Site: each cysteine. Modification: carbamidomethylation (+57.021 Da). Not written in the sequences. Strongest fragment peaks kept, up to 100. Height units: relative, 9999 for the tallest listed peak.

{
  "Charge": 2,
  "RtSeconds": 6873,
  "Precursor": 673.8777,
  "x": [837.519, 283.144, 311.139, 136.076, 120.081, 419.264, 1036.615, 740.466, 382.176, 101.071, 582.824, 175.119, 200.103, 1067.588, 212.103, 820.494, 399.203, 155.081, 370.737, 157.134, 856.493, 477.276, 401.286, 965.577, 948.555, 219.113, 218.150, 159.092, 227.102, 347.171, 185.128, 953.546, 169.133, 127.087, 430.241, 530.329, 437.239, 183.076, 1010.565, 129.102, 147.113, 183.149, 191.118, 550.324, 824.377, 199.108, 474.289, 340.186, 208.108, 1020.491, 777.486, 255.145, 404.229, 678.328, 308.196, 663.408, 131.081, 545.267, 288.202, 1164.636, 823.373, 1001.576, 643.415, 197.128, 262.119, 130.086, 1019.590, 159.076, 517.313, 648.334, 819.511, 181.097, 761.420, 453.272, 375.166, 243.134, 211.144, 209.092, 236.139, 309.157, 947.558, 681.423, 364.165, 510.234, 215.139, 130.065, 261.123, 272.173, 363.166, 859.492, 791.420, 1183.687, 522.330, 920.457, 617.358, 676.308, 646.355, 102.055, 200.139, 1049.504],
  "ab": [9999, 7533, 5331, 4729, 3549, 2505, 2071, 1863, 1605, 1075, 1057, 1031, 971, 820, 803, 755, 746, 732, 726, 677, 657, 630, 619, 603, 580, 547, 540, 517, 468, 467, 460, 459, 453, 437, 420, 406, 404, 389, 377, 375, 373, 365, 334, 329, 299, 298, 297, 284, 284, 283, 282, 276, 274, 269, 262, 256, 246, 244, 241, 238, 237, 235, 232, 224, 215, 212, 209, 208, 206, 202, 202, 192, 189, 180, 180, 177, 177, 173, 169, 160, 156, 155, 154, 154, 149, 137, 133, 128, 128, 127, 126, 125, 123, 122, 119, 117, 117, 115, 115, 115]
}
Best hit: YFAQPPIELLR
Est. probability: 0.99
Chemical formula: C65H99N15O16; Calculated mass: 1345.7394 Da; Share of listed intensity explained: 73%; Source protein: Uncharacterized protein (CHLRE_09g392282v5, A0A2K3DE97); Organism: Chlamydomonas reinhardtii; Observed mass: 1345.741 Da; Residues the ladder does not order: none
Fragment ions: 175.119 y(1) | 288.202 y(2) | 401.286 y(3) | 530.329 y(4) | 643.415 y(5) | 740.466 y(6) | 370.737 y(6)²⁺ | 837.519 y(7) | 419.264 y(7)²⁺ | 965.577 y(8) | 1036.615 y(9) | 1183.687 y(10) | 311.139 b(2) | 382.176 b(3) | 510.234 b(4) | 819.511 y(7)-H2O | 820.494 y(7)-NH3 | 948.555 y(8)-NH3 | 474.289 y(8)-H2O²⁺ | 1019.590 y(9)-NH3 | 364.165 b(3)-H2O | 283.144 a(2) | 183.149 internal-PI-CO | 191.118 internal-FA-CO | 200.103 internal-AQ | 211.144 internal-PI | 215.139 internal-IE-CO | 219.113 internal-FA | 243.134 internal-IE | 308.196 internal-PPI | 340.186 internal-PIE | 347.171 internal-FAQ | 437.239 internal-PPIE | 453.272 internal-PIEL | 550.324 internal-PPIEL | 663.408 internal-PPIELL | 101.071 imm(Q) | 102.055 imm(E) | 120.081 imm(F) | 136.076 imm(Y)

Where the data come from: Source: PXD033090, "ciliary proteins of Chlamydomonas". This sample is of Chlamydomonas reinhardtii origin. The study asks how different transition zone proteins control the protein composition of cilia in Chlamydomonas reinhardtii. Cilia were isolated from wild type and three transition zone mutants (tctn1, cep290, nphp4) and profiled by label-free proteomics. The proteins underwent trypsin digestion. The measurements used Q Exactive HF as the mass spectrometer and HCD for fragmentation.